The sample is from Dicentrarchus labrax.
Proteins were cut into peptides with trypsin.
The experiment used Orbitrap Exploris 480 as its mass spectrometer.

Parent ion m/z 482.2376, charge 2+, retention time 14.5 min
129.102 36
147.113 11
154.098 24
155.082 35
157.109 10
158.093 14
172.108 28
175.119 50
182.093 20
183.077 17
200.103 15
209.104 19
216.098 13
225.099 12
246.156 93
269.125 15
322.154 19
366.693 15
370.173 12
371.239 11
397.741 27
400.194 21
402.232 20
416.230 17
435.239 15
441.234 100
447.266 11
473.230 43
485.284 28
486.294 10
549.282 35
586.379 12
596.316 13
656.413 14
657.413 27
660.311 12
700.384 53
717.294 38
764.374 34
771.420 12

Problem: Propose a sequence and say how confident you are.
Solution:
#1 QASQNLM[Oxidation]R (99%)

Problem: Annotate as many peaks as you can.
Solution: 175.12 is y1; 473.23 is prec-H2O^2; 549.28 is y4; 764.37 is y6; 485.28 is y4-CH4SO; 172.11 is a2; 182.09 is b2-H2O; 322.15 is y2; 183.08 is b2-NH3; 269.13 is b3-H2O; 200.10 is b2; 435.24 is y3; 158.09 is y1-NH3; 660.31 is y5-NH3; 371.24 is y3-CH4SO; 157.11 is y1-H2O

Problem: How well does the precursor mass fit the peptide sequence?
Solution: The expected m/z is 482.2375, making the error +0.3 ppm.

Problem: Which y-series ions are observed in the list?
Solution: y1, y2, y3, y4 and y6.

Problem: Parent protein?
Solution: Vitellogenin domain-containing protein (apobb.1, A0A8C4GX89), residues 718 to 725; number of other genes with the same peptide: 1.